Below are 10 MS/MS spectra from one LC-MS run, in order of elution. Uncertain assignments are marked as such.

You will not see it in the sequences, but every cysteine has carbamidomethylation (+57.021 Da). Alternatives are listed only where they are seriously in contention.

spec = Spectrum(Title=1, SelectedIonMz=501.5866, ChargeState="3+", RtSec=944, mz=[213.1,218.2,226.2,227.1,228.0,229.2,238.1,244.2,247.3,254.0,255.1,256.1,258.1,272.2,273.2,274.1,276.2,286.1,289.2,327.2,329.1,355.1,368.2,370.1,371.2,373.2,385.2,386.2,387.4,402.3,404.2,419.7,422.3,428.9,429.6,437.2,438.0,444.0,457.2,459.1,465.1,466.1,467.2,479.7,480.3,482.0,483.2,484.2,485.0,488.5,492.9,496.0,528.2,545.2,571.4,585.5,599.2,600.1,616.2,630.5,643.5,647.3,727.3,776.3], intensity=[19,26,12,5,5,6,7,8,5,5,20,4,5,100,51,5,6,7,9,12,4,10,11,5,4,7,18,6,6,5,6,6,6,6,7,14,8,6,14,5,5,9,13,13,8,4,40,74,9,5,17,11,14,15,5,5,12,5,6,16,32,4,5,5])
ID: SRAADEGRDPSSVR
P(correct): 40%
Not ruled out: RLEEAKENEADAK (30%); other (30%)
Measured neutral mass: 1501.738 Da
Peak annotations, assuming the first:
226.2	b2-H2O
244.2	b2
368.2	b4-H2O
422.3	b8++
437.2	y8++
479.7	b9++
483.2	b5-H2O
484.2	b5-NH3
485.0	b5-NH3 M+1
492.9	y9-H2O++
496.0	prec-H2O+++
528.2	b10++ or y5-NH3
545.2	y5
630.5	y12++ or b6

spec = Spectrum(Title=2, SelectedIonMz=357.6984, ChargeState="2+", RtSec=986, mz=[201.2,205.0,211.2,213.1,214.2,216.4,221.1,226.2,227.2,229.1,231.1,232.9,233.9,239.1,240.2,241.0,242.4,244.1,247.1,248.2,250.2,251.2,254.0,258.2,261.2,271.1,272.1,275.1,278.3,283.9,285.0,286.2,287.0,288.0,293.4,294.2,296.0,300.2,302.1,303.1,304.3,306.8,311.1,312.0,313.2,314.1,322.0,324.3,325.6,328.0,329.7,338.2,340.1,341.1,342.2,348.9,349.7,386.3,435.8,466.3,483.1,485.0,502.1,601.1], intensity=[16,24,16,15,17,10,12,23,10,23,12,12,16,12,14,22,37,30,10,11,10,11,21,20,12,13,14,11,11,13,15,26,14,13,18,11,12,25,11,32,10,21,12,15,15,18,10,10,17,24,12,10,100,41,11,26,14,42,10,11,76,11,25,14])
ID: unassigned
Measured neutral mass: 713.382 Da

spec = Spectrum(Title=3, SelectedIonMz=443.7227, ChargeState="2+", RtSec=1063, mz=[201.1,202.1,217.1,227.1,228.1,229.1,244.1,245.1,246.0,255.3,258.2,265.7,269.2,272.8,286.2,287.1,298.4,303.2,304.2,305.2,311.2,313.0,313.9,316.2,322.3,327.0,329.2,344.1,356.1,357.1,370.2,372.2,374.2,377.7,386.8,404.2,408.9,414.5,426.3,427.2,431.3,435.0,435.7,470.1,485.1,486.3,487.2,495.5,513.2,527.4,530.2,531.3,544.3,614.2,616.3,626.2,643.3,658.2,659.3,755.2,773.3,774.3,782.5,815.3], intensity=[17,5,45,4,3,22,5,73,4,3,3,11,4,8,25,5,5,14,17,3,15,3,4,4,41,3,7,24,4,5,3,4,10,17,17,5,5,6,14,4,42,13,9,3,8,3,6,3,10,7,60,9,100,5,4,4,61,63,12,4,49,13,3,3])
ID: none found
Measured neutral mass: 885.431 Da

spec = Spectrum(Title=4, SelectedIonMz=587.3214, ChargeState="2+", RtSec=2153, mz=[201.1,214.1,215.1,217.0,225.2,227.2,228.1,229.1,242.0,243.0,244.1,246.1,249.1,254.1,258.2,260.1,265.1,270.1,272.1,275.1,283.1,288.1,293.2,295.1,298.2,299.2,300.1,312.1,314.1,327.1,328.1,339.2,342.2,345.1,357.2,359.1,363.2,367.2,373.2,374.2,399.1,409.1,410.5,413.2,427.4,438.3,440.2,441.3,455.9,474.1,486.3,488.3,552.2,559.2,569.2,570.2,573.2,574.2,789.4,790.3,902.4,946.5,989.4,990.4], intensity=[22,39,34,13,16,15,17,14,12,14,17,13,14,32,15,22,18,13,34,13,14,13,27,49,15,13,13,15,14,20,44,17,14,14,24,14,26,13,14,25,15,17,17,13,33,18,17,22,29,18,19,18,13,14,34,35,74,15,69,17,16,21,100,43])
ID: AISLSEPLSEK
P(correct): 75%
Not ruled out: other (25%)
Measured neutral mass: 1172.628 Da
Peak annotations:
244.1	a3
254.1	b3-H2O
272.1	b3
345.1	y3-H2O
357.2	a4
363.2	y3
367.2	b4-H2O
573.2	y5
574.2	y5 M+1
789.4	y7
790.3	y7 M+1
902.4	y8
989.4	y9
990.4	y9 M+1

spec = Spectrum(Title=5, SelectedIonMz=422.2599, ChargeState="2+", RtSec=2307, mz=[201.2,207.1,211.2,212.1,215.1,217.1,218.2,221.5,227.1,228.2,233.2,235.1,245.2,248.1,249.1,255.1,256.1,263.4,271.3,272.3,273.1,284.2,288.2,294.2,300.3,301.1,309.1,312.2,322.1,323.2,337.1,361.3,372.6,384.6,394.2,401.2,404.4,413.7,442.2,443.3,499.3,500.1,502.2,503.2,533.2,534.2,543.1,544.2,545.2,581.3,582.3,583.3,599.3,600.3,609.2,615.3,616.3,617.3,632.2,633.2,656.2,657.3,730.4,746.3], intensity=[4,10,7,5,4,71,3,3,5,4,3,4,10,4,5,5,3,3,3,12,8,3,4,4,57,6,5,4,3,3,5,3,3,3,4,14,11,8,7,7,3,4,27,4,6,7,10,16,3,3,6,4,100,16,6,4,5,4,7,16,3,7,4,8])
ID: MIPTIIR
P(correct): 70%
Not ruled out: other (30%)
Measured neutral mass: 842.505 Da
Peak annotations:
217.1	a2
227.1	b2-H2O
245.2	b2
288.2	y2
300.3	y5++
401.2	y3
443.3	b4
502.2	y4
503.2	y4 M+1
599.3	y5
600.3	y5 M+1

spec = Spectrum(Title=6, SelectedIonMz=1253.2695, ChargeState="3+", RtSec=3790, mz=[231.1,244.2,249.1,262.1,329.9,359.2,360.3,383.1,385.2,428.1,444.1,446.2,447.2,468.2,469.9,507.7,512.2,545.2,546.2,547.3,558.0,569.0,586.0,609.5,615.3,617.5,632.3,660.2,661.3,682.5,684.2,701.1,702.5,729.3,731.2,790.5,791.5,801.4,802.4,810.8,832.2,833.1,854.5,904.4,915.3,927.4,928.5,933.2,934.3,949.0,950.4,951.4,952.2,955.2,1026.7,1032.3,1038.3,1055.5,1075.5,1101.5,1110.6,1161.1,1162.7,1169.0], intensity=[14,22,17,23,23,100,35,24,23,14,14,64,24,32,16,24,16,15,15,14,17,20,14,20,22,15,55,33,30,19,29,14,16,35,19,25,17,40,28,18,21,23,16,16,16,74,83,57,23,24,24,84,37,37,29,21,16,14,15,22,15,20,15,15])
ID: no reliable match
Measured neutral mass: 3756.787 Da

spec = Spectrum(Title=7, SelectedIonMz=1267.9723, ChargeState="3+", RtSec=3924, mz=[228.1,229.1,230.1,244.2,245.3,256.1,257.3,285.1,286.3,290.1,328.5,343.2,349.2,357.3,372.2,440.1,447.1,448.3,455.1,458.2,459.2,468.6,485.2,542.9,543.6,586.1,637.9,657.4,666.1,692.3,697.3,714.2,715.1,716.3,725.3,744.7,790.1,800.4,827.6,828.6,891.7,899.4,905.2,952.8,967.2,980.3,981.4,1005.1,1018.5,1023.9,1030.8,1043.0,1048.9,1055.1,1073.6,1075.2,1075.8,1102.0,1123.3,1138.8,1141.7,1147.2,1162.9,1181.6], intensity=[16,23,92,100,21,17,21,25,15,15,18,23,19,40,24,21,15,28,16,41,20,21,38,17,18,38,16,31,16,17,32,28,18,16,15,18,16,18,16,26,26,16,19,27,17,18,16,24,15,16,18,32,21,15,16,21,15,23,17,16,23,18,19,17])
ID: none found
Measured neutral mass: 3800.895 Da

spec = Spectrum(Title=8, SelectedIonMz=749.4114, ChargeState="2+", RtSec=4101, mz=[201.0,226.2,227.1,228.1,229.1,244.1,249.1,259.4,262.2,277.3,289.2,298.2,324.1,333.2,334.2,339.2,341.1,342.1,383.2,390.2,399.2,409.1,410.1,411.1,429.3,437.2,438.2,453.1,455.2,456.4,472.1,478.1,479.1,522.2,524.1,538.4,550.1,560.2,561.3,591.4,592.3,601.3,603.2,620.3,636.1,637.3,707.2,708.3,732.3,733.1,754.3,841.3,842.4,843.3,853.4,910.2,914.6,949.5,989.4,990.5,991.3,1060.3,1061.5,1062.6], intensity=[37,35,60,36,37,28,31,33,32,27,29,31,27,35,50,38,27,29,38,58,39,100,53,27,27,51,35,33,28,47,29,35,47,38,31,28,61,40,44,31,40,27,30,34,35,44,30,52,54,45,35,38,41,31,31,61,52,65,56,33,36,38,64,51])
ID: (-17.03)-QPDIIQIFGITGGR
P(correct): 75%
Not ruled out: other (25%)
Measured neutral mass: 1496.808 Da
Peak annotations:
289.2	y3
324.1	b3
390.2	y4
437.2	b4
550.1	b5
560.2	y6
707.2	y7
1061.5	y10
1062.6	y10 M+1

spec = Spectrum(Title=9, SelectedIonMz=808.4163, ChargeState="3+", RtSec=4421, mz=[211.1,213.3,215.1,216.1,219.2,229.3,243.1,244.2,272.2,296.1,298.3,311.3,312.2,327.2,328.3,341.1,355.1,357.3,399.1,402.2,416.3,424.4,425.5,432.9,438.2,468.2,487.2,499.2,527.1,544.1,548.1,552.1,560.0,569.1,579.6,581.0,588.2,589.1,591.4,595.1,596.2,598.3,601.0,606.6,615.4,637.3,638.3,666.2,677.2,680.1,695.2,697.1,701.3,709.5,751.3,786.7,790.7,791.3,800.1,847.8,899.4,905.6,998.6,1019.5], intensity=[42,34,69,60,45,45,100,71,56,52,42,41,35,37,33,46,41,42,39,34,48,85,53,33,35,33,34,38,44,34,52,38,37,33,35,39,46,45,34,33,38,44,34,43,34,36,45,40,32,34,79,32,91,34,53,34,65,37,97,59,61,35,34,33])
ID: no confident match
Measured neutral mass: 2422.227 Da

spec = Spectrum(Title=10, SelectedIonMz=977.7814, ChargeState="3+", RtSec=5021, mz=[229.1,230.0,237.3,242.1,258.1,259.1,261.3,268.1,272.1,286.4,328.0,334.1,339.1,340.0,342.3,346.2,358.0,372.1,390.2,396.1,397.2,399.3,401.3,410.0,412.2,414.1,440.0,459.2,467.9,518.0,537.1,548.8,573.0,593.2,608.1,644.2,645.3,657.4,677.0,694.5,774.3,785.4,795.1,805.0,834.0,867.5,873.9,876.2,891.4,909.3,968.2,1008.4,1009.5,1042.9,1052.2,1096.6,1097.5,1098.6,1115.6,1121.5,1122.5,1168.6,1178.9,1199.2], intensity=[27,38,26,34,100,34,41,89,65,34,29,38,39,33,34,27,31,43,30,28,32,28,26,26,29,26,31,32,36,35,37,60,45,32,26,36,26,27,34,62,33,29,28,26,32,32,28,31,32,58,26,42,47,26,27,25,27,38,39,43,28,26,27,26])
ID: none found
Measured neutral mass: 2930.322 Da

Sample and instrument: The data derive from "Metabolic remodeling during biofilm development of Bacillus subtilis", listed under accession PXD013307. Organism of origin: Bacillus subtilis subsp. subtilis NCIB 3610 = ATCC 6051 = DSM 10. Digested with trypsin. Note that fragmentation was by HCD. Fragments were measured at unit resolution, so match them within 0.5 m/z.